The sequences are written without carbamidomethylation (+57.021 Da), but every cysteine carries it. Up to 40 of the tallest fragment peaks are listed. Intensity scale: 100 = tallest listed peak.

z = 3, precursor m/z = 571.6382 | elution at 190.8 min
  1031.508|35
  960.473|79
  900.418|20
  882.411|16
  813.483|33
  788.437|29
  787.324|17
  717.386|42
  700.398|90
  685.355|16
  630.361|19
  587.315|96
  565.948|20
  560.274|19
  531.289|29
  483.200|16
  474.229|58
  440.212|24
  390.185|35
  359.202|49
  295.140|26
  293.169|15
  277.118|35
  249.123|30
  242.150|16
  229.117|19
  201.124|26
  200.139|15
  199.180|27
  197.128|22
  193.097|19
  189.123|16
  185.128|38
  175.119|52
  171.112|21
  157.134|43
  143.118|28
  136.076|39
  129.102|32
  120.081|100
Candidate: EWQGASQLLLLDSPR - 99%
Modifications: none
Molecular formula: C76H121N21O24
Monoisotopic mass: 1711.8893 Da
Explained intensity: 32%
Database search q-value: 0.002
Precursor neutral mass: 1711.893 Da
Residues whose order the peaks leave open: E1-L8, S13-P14
Identified fragments:
  1031.508|35 none
  960.473|79 none
  900.418|20 b8
  882.411|16 b8-H2O
  813.483|33 y7
  788.437|29 none
  787.324|17 none
  717.386|42 none
  700.398|90 y6
  685.355|16 none
  630.361|19 none
  587.315|96 y5
  565.948|20 none
  560.274|19 none
  531.289|29 none
  483.200|16 b4-H2O
  474.229|58 y4
  440.212|24 none
  390.185|35 none
  359.202|49 y3
  295.140|26 none
  293.169|15 none
  277.118|35 none
  249.123|30 none
  242.150|16 none
  229.117|19 none
  201.124|26 none
  200.139|15 none
  199.180|27 none
  197.128|22 none
  193.097|19 none
  189.123|16 none
  185.128|38 none
  175.119|52 y1
  171.112|21 none
  157.134|43 none
  143.118|28 none
  136.076|39 none
  129.102|32 none
  120.081|100 none

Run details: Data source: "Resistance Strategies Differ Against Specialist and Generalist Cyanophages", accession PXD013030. The sample: organism: Synechococcus; treatment: cyanophage infection. The protease here was trypsin. Setup: Q Exactive, HCD.